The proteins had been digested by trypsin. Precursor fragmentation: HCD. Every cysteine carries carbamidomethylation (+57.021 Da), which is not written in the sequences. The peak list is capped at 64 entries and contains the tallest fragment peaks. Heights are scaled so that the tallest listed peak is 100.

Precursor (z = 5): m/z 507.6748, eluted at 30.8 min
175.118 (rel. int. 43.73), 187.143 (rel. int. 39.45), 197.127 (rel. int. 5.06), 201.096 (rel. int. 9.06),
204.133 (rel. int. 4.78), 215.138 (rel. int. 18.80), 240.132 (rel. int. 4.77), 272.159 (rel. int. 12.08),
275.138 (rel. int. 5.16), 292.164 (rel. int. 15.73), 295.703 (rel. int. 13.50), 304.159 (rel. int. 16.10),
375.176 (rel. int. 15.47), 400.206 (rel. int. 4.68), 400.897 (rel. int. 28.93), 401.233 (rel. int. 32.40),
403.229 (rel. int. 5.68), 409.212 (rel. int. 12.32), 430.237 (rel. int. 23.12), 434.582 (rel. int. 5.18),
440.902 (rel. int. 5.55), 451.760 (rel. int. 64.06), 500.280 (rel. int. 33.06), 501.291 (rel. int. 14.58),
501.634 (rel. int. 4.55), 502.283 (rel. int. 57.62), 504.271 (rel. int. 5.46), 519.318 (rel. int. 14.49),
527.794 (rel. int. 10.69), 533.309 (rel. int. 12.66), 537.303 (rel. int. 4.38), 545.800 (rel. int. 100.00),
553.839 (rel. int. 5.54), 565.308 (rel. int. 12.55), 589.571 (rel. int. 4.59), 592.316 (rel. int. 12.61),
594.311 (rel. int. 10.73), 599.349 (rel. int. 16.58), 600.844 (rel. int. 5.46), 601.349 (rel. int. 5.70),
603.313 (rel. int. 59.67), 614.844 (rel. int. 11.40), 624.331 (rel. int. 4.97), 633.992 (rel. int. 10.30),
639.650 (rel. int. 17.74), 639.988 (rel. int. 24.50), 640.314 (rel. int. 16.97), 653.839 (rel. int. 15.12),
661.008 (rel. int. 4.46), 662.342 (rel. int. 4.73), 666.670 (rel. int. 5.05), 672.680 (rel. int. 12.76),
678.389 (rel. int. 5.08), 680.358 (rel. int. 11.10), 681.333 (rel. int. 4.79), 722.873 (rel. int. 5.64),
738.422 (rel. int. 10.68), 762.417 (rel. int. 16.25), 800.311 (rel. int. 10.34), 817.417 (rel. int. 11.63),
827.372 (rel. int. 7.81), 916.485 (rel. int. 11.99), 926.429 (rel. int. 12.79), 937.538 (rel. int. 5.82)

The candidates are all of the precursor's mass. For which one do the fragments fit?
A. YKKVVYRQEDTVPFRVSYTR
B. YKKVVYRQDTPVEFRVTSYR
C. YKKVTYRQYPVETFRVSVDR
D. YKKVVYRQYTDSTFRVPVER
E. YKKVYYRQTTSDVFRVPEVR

Best fit: D
Per candidate, the matched b and y ions number 5 for A, 5 for B, 3 for C, 16 for D and 9 for E.

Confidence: 0.99
Peaks accounted for: 175.118 (y1) | 304.159 (y2) | 403.229 (y3) | 500.280 (y4) | 599.349 (y5) | 451.760 (y7(2+)) | 502.283 (y8(2+)) | 545.800 (y9(2+)) | 603.313 (y10(2+)) | 653.839 (y11(2+)) | 639.650 (y15(3+)) | 672.680 (y16(3+)) | 292.164 (b2) | 519.318 (b4) | 533.309 (b8(2+)) | 614.844 (b9(2+)) | 722.873 (b11(2+)) | 738.422 (y6-17) | 594.311 (y10-18(2+)) | 275.138 (b2-17) | 504.271 (prec-17(5+)) | 197.127 (int VP) | 639.988 (y15(3+)+i)